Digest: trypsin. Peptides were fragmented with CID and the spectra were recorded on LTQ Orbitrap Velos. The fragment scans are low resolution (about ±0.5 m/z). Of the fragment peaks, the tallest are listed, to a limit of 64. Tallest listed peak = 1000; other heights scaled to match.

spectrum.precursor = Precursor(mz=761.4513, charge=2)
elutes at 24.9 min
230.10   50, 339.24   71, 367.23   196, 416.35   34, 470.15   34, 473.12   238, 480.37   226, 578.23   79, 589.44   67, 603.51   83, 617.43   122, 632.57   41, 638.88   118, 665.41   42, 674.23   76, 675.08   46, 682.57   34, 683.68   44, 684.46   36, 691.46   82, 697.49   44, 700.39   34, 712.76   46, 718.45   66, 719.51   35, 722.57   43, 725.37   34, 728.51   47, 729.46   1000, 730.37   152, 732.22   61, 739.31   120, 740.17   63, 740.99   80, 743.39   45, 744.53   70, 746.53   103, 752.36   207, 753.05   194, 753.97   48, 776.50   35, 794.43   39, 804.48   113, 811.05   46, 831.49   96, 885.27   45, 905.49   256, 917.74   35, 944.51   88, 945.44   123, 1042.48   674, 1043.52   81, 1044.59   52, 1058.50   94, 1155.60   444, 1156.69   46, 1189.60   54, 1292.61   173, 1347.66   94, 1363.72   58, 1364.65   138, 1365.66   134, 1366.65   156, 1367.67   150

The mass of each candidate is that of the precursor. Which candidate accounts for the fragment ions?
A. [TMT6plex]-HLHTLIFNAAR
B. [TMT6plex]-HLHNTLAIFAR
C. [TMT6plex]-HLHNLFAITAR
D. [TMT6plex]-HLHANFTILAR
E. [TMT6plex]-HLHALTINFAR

[TMT6plex]-HLHTLIFNAAR, labeled A.

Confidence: secure, 99%
Assignments: 1042.48 is y9, 1155.60 is y10, 905.49 is y8, 480.37 is b2, 752.36 is precursor-H2O++, 367.23 is b1, 617.43 is b3, 638.88 is b9++, 804.48 is y7, 831.49 is b5, 1347.66 is b10, 944.51 is b6, 603.51 is b8++, 691.46 is y6, 1043.52 is y9 iso1, 339.24 is a1, 589.44 is a3, 718.45 is b4, 1156.69 is y10 iso1, 719.51 is b4 iso1, 700.39 is b4-H2O